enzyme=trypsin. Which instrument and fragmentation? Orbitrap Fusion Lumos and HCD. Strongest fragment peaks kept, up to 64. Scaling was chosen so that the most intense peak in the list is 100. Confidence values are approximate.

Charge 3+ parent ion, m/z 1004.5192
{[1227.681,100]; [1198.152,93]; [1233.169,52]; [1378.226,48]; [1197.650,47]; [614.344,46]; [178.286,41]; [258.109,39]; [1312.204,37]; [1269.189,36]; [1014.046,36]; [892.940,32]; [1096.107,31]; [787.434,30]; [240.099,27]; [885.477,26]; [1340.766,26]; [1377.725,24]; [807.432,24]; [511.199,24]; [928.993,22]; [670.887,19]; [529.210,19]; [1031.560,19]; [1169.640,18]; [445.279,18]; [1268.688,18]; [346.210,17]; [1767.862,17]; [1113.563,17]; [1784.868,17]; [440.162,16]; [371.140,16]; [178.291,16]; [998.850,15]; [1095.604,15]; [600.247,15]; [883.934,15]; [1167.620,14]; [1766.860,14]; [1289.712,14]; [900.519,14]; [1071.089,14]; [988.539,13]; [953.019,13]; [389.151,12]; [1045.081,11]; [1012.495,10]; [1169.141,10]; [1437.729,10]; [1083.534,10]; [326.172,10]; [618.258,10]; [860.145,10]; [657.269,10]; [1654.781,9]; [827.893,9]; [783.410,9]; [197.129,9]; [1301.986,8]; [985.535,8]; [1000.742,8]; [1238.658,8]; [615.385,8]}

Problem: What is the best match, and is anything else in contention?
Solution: EQMSAAGFTLAGADHAIIPVMLGDAVVAQK - near certain

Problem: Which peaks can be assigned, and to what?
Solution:
* 197.129 = internal PV
* 240.099 = b2-H2O
* 258.109 = b2
* 346.210 = y3
* 371.140 = b3-H2O
* 389.151 = b3
* 445.279 = y4
* 529.210 = b5-H2O
* 600.247 = b6-H2O
* 614.344 = y12^2
* 615.385 = y6
* 618.258 = b6
* 657.269 = b7-H2O
* 670.887 = y13^2
* 787.434 = y8
* 883.934 = b18-H2O^2
* 892.940 = b18^2
* 900.519 = y9
* 953.019 = y19^2
* 988.539 = y20^2
* 998.850 = p-NH3^3
* 1031.560 = y10
* 1045.081 = y21^2
* 1095.604 = y22^2
* 1096.107 = y22^2 M+1
* 1169.141 = y23^2
* 1169.640 = y23^2 M+1
* 1197.650 = y24^2
* 1198.152 = y24^2 M+1
* 1227.681 = y12
* 1233.169 = y25^2
* 1268.688 = y26^2
* 1269.189 = y26^2 M+1
* 1312.204 = y27^2
* 1340.766 = y13
* 1377.725 = y28^2
* 1378.226 = y28^2 M+1
* 1766.860 = b18-H2O
* 1767.862 = b18-H2O M+1
* 1784.868 = b18

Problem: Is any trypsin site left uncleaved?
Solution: Missed cleavages: none.

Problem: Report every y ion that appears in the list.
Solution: y3, y4, y6, y8, y9, y10, y12, y13, y19, y20, y21, y22, y23, y24, y25, y26, y27 and y28.

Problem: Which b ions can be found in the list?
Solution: b2, b3, b6 and b18.

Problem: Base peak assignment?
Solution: The peak at m/z 1227.681 is y12: the last 12 residues (PVMLGDAVVAQK), charge 1+.